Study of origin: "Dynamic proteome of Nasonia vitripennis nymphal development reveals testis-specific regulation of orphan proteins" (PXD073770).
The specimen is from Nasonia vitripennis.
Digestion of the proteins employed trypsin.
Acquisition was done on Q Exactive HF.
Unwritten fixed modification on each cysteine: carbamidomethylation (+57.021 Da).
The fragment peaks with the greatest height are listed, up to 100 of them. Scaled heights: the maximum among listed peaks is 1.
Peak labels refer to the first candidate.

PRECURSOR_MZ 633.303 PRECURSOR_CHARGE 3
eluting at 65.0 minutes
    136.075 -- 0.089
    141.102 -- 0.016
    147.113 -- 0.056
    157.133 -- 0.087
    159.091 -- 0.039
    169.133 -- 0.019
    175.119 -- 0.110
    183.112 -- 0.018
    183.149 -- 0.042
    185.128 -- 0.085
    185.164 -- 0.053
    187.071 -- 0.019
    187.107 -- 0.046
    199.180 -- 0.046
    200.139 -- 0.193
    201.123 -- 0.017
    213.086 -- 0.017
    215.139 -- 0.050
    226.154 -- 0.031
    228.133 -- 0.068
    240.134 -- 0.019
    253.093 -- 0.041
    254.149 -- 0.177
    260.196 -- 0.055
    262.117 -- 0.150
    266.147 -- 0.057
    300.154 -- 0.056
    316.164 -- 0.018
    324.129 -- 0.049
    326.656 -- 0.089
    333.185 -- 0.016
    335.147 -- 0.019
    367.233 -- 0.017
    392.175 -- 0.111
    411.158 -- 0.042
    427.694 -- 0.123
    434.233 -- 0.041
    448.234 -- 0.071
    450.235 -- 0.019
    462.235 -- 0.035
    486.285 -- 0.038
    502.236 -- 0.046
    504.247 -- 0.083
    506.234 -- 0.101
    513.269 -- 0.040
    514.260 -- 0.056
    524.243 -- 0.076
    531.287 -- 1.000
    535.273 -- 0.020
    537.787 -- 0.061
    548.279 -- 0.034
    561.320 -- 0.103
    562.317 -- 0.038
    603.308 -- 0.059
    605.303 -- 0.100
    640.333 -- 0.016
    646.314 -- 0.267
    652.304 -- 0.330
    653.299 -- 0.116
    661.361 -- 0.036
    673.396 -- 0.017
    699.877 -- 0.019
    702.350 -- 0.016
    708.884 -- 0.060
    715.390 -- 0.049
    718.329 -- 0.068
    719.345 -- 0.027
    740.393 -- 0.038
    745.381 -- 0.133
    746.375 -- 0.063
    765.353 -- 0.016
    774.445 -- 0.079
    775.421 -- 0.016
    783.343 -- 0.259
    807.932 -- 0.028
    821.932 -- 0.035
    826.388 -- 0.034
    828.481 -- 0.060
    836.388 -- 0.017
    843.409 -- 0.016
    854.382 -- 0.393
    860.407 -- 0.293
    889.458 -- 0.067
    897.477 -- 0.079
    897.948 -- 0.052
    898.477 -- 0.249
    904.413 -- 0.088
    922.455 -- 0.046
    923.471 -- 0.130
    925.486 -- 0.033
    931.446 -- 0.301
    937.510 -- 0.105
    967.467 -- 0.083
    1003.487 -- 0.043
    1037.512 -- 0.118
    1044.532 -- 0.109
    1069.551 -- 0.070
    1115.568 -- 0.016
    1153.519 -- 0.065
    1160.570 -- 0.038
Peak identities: {"157.133": "internal AL-CO", "175.119": "y1", "183.112": "internal SI-H2O", "185.128": "internal AL", "187.071": "internal AD", "201.123": "internal SI", "213.086": "internal DP", "253.093": "b2", "266.147": "y5++", "300.154": "internal LAD", "316.164": "y3-NH3", "324.129": "b3", "326.656": "b6++", "333.185": "y3", "392.175": "b7++", "411.158": "b4", "427.694": "b8++", "434.233": "y4", "506.234": "b5-H2O", "514.260": "y5-NH3", "524.243": "b5", "531.287": "y5", "646.314": "y6", "652.304": "b6", "745.381": "y7", "783.343": "b7", "826.388": "a8", "854.382": "b8", "860.407": "y8", "931.446": "y9", "967.467": "b9", "1044.532": "y10", "1115.568": "y11", "1153.519": "b11"}
Peptide call: DHASIQMALADVDPTTGR - 90%
Elemental formula: C78H128N24O29S; Theoretical neutral mass: 1896.9000 Da; Matched intensity: 54%; Cleavages seen: 15 of 17; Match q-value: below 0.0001; Source protein: Small ribosomal subunit protein eS21 (A0A7M7IPR2); Protein's organism: Nasonia vitripennis; Observed mass: 1896.887 Da; Order not fixed by the main ion series: D1-H2, T16-G17